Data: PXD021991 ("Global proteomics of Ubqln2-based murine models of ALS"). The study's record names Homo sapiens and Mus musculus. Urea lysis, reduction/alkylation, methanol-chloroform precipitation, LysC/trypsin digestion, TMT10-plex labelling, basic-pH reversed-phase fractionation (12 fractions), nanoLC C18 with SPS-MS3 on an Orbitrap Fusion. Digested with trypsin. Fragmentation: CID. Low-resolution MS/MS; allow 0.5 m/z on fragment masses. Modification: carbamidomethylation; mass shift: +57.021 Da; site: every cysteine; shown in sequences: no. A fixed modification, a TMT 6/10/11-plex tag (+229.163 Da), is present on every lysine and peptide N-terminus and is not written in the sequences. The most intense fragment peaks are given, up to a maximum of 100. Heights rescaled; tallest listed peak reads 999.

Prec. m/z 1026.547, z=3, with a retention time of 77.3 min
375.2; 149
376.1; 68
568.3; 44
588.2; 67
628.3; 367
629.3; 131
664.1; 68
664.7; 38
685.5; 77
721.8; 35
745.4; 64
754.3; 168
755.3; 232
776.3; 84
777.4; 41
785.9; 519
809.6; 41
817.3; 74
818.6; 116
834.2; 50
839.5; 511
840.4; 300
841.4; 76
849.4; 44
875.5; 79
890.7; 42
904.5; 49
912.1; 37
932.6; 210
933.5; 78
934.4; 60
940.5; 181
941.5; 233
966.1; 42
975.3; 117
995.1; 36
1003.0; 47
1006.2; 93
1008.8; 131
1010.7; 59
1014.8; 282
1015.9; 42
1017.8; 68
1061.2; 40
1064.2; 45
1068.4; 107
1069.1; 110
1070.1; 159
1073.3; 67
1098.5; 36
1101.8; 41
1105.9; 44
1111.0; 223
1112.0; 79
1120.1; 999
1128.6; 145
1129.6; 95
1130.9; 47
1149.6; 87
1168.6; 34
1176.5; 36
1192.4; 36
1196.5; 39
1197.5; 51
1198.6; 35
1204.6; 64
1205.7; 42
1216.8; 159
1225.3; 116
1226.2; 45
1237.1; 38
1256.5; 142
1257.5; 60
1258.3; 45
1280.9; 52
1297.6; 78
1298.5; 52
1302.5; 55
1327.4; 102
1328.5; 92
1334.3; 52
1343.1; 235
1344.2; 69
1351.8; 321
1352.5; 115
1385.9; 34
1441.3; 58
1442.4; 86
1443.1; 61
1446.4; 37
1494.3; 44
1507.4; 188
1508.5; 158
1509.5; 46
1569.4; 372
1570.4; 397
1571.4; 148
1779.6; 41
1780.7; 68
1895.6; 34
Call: TGTVTQDPVQ(+0.98)ANQPLTQQTPNPGVSLR
Certainty: low
Alternative assignments: TGTVTQDPVQAN(+0.98)QPLTQQTPNPGVSLR (very low); TGTVTQDPVQANQPLTQQTPNPGVSLR picked at isotope +1 (very low); TGTVTQ(+0.98)DPVQANQPLTQQTPNPGVSLR (very low)
Source protein: Katanin p80 WD40 repeat-containing subunit B1 (Katnb1, Q8BG40); Protein positions: 308-334; Species: Mus musculus; Neutral mass: 3076.619 Da
Fragment annotation, taking the likeliest candidate: 375.2 -> y3, 628.3 -> y6, 839.5 -> y8, 940.5 -> y9, 1068.4 -> y10, 1196.5 -> y11, 1297.6 -> y12, 754.3 -> y14++, 818.6 -> y15++, 875.5 -> y16++, 975.3 -> y18++, 588.2 -> b4, 817.3 -> b6, 1128.6 -> b9, 785.9 -> b13++, 1780.7 -> b15, 941.5 -> b16++, 1120.1 -> b19++, 1168.6 -> b20++, 1225.3 -> b21++, 1351.8 -> b24++, 1111.0 -> b19-H2O++, 1216.8 -> b21-H2O++, 1343.1 -> b24-H2O++, 932.6 -> b7 or b16-H2O++, 629.3 -> y6 isotope, 840.4 -> y8 isotope, 1129.6 -> b9 isotope, 1298.5 -> y12 isotope